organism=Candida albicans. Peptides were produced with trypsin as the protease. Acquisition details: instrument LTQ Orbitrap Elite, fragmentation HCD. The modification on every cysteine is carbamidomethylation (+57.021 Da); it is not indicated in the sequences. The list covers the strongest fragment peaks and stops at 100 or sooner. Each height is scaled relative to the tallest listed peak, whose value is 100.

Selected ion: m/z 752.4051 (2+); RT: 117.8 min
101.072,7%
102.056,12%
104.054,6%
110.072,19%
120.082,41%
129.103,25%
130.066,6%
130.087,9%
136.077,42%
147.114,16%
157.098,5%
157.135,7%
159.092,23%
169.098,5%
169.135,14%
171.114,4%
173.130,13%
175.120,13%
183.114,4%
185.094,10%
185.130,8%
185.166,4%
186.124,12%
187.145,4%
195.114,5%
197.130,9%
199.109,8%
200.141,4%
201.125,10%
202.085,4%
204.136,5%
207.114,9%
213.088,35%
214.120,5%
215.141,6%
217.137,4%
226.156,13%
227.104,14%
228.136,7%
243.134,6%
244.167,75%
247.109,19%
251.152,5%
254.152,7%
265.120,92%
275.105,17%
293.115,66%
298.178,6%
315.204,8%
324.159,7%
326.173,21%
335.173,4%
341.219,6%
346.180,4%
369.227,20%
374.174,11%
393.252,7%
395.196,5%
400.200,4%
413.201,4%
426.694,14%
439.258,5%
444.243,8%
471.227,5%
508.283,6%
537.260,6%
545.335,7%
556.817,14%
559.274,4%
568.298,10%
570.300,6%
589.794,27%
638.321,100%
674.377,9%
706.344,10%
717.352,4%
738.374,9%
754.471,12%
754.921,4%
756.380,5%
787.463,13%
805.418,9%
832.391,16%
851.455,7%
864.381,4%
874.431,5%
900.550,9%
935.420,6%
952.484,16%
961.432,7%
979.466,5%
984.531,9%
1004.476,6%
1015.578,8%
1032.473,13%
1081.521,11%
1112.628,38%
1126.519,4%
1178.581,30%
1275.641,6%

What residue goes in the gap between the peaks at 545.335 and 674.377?
The gap is 129.042, which matches glutamate (E), residue mass 129.043.

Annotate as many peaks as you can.
147.114: y1 +K, 244.167: y2 +P, 545.335: y5 +TSL, 674.377: y6 +E, 787.463: y7 +L, 900.550: y8 +I, 1015.578: y9 +D, 1112.628: y10 +P, 556.817: y10^2, 293.115: b2 +EY, 717.352: b6, 129.103: y1-18, 130.087: y1-17, 226.156: y2-18, 275.105: b2-18, 374.174: b3-18, 471.227: b4-18, 102.056: a1, 265.120: a2, 298.178: int(SLP), 326.173: int(PDI), 439.258: int(PDIL), 568.298: int(PDILE), 136.077: imm(Y)

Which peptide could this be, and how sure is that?
EYVPDILETSLPK
ID confidence: very high, 99%

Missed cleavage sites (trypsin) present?
Zero.

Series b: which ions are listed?
b2 and b6.

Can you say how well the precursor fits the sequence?
The theoretical m/z is 752.4007, which gives an error of +5.9 ppm.